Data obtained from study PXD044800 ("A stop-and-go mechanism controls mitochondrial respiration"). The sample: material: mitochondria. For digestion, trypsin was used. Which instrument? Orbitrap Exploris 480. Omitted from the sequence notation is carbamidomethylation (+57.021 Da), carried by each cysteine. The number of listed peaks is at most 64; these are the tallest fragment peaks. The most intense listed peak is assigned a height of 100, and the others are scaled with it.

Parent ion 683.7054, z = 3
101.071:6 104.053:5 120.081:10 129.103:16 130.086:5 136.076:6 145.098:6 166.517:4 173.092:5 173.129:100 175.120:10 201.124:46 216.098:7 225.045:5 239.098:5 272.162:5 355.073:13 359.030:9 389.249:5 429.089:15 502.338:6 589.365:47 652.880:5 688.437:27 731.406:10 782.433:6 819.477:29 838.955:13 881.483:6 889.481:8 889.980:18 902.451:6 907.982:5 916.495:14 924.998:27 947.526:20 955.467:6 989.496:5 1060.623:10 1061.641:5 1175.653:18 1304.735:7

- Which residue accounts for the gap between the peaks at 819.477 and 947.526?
  The gap amounts to 128.049; the matching residue is glutamine (Q) at residue mass 128.059.

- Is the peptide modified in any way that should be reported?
  No, nothing to report.

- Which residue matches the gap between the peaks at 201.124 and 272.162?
  The spacing of 71.038 matches alanine (A), whose residue mass is 71.037.

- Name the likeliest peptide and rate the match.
  SIATNTGTKDLQMVSLTLR (very high)

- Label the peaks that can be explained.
  173.129 a2
589.365 y5
201.124 b2
819.477 y7
688.437 y6
924.998 y17++
947.526 y8
1175.653 y10
916.495 y17-NH3++
838.955 y15++
731.406 y13++
175.120 y1
1060.623 y9
889.481 y16++
216.098 TN internal
502.338 y4
101.071 imm(Q)
145.098 AT-CO internal
989.496 b10
272.162 b3
173.092 AT internal
104.053 imm(M)
389.249 y3

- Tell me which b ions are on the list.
  b2, b3 and b10.

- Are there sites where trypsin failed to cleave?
  The number of missed sites is 1: after K9.

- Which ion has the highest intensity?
  The annotation at m/z 173.129 is a2, which stands for the first 2 residues (SI), charge 1+, minus CO.